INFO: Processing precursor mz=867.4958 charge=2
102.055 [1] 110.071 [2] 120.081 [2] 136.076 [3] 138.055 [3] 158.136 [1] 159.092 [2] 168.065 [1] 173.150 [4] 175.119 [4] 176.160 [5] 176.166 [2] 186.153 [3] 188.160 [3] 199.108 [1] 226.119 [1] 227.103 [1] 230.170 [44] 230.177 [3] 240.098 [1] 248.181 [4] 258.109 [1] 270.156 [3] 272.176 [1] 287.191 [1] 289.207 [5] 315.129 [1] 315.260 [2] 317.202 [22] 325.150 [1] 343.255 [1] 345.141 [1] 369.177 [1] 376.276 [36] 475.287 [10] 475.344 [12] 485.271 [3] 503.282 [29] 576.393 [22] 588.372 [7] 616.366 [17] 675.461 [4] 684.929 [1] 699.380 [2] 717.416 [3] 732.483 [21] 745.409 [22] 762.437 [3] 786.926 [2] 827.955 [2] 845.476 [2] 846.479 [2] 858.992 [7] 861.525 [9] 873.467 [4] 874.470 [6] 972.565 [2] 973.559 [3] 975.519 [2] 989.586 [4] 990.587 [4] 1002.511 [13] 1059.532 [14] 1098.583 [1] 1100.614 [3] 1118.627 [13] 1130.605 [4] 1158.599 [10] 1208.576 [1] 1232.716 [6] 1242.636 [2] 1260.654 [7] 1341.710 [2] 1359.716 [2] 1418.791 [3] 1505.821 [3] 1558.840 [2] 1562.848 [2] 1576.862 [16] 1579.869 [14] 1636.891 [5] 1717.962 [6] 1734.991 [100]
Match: (tmt)-SWIEQEGVTVK(tmt)
Conf.: 0.99
Molecular formula: C73[13C]8H130N16[15N]2O23
Monoisotopic mass: 1732.9765 Da
Error: +0.3 ppm
Matched intensity: 57%
Bonds covered: 10 of 10
Source protein: Annexin A8 (ANXA8, P13928)
Position in protein: 6-16
Precursor neutral mass: 1732.977 Da
Residues the ladder does not order: none
Peak annotations: immonium E (102.06) | immonium W (159.09) | whole tag (230.17) | int EQ-H2O (240.10) | int EQ (258.11) | a1+ (289.21) | int QEG (315.13) | b1+ (317.20) | y1+ (376.28) | a2+ (475.29) | y2+ (475.34) | b2-H2O+ (485.27) | b2+ (503.28) | y3+ (576.39) | a3+ (588.37) | b3+ (616.37) | y4+ (675.46) | a4+ (717.42) | y5+ (732.48) | b4+ (745.41) | a5+ (845.48) | y6+ (861.53) | b5+ (873.47) | y7-NH3+ (972.57) | y7+ (989.59) | y7+ isotope (990.59) | b6+ (1002.51) | b7+ (1059.53) | y8-H2O+ (1100.61) | y8+ (1118.63) | a8+ (1130.61) | b8+ (1158.60)

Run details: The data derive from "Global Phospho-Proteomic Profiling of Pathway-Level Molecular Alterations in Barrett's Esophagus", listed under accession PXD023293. Sample organism: Homo sapiens. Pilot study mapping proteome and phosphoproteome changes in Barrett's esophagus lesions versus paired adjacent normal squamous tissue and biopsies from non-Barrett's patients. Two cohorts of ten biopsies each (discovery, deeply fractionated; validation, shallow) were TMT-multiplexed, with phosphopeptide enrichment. Conditions of this sample: material: esophageal biopsy; multiplexed: Barrett's esophagus, paired adjacent normal and non-Barrett's control biopsies. The proteins had been digested by trypsin. Analysis was carried out on Q Exactive HF-X. Processing: isotope clusters collapsed and converted to charge 1; other peaks left as measured.